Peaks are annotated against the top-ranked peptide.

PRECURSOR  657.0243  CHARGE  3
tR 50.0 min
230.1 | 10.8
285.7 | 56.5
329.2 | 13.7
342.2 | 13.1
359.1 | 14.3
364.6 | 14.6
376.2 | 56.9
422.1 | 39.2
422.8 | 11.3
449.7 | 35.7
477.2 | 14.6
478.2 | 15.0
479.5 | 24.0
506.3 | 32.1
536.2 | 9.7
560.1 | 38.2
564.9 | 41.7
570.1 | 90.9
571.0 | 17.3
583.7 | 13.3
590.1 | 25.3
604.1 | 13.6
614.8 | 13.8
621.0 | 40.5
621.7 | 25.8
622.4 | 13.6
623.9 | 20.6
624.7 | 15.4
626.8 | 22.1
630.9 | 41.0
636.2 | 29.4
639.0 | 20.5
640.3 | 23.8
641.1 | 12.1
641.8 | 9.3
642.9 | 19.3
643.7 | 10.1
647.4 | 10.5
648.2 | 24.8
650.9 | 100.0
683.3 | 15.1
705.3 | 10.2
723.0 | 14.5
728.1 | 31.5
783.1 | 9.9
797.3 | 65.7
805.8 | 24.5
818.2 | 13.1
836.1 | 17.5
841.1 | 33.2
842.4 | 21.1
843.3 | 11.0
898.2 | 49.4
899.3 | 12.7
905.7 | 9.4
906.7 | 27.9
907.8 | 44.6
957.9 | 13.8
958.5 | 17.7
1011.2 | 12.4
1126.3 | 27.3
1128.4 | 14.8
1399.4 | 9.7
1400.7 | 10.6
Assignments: 376.2 = y1, 570.1 = y2, 285.7 = y2++, 683.3 = y3, 342.2 = y3++, 843.3 = y4, 422.1 = y4++, 479.5 = y5++, 536.2 = y6++, 1128.4 = y7, 564.9 = y7++, 621.0 = y8++, 705.3 = y10++, 805.8 = y12++, 560.1 = b3, 728.1 = b5, 364.6 = b5++, 841.1 = b6, 898.2 = b7, 449.7 = b7++, 1011.2 = b8, 506.3 = b8++, 1126.3 = b9, 1399.4 = b11, 797.3 = b12++, 639.0 = b4-H2O, 359.1 = b1 or y1-NH3, 650.9 = precursor-H2O+++, 571.0 = y2 isotope, 899.3 = b7 isotope
First choice: [+229.1629]-ESNPALGIDC[+57.0215]LH[+57.0215]K[+229.1629]
Confidence in the match: 0.90
Elemental formula: C79[13C]8H143N21[15N]2O26S
Mass error: +0.3 ppm
Share of listed intensity explained: 61%
Cleavages seen: 10 of 12
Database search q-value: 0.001
Protein match: T-complex protein 1 subunit epsilon (Cct5, P80316)
Location: 484-496
Species: Mus musculus

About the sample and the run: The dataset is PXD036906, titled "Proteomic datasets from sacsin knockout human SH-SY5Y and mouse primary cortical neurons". Species of origin: Mus musculus. enzyme=trypsin. For these spectra the fragmentation method was CID. Fragments were measured at unit resolution, so match them within 0.5 m/z.